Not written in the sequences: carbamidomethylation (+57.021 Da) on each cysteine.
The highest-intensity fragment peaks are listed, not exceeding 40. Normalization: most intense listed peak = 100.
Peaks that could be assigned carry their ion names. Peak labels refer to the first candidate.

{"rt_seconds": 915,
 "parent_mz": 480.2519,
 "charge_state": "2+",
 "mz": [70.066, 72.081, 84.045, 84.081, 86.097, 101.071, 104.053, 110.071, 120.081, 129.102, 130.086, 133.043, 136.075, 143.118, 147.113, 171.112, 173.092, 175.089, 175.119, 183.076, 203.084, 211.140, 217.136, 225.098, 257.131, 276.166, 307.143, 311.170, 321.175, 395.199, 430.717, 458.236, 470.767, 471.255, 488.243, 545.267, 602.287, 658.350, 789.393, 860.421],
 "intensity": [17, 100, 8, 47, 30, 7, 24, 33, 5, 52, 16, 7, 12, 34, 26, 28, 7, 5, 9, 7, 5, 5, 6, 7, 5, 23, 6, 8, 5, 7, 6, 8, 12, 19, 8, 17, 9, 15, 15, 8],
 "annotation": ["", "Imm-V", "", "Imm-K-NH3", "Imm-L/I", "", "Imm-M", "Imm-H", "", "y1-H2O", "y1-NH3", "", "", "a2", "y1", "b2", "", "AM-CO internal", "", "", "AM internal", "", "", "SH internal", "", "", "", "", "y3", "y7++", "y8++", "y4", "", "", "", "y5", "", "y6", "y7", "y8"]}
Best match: VAMLSHSSK (99%)
Modified residues: none
Chemical formula: C40H70N12O13S
Precursor error: -1.4 ppm
Share of listed intensity explained: 73%
Cleavages seen: 7 of 8
Observed mass: 958.489 Da
Stretches of unproven order: none

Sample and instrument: The proteins were cleaved with trypsin. These spectra were measured on Q Exactive HF.